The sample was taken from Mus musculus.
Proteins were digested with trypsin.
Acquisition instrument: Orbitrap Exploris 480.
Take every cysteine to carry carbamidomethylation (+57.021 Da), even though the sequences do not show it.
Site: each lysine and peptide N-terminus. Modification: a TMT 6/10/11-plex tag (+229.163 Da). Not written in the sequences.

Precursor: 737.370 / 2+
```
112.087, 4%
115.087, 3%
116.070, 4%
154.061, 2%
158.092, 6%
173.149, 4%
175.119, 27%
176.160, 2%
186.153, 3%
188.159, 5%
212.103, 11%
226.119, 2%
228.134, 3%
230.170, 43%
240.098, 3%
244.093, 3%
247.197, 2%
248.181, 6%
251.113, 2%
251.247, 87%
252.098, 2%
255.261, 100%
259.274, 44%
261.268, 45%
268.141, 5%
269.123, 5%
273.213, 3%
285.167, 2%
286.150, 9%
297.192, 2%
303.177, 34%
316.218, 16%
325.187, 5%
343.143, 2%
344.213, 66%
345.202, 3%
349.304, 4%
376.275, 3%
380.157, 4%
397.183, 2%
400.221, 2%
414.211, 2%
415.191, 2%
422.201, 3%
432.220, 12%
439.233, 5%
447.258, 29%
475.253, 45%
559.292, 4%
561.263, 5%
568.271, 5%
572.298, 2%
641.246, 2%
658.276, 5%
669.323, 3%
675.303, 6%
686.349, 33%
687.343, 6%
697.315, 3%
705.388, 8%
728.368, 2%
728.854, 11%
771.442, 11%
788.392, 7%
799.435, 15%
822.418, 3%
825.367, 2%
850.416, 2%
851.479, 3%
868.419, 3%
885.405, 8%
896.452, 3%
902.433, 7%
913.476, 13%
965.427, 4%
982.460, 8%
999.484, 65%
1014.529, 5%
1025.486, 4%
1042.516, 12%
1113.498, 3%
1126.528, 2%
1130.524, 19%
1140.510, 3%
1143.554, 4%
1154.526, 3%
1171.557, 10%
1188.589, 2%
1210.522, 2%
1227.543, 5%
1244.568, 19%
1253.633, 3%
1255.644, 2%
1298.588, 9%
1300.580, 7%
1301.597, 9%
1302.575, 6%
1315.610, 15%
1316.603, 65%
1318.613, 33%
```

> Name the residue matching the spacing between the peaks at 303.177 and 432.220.
Gap 129.043: glutamate (E), residue mass 129.043.

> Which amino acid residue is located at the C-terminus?
The residue is arginine (R).

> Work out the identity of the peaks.
- 175.12: y1
- 303.18: y2
- 432.22: y3
- 561.26: y4
- 675.30: y5
- 788.39: y6
- 902.43: y7
- 999.48: y8
- 1130.52: y9
- 344.21: b1
- 475.25: b2
- 686.35: b4
- 799.44: b5
- 913.48: b6
- 1042.52: b7
- 1171.56: b8
- 158.09: y1-NH3
- 285.17: y2-H2O
- 286.15: y2-NH3
- 414.21: y3-H2O
- 415.19: y3-NH3
- 658.28: y5-NH3
- 885.41: y7-NH3
- 982.46: y8-NH3
- 1113.50: y9-NH3
- 669.32: b4-NH3
- 896.45: b6-NH3
- 1025.49: b7-NH3
- 1154.53: b8-NH3
- 316.22: a1
- 447.26: a2
- 771.44: a5
- 1014.53: a7
- 728.37: parent-H2O 2+
- 728.85: parent-NH3 2+
- 212.10: int(PN)
- 228.13: int(NL)
- 244.09: int(NE)
- 325.19: int(PNL)
- 343.14: int(MPN)
- 439.23: int(PNLN)
- 568.27: int(PNLNE)
- 697.32: int(PNLNEE)
- 112.09: imm(R-NH3)
- 230.17: whole tag

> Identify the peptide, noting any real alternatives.
1. NMPNLNEEQR | high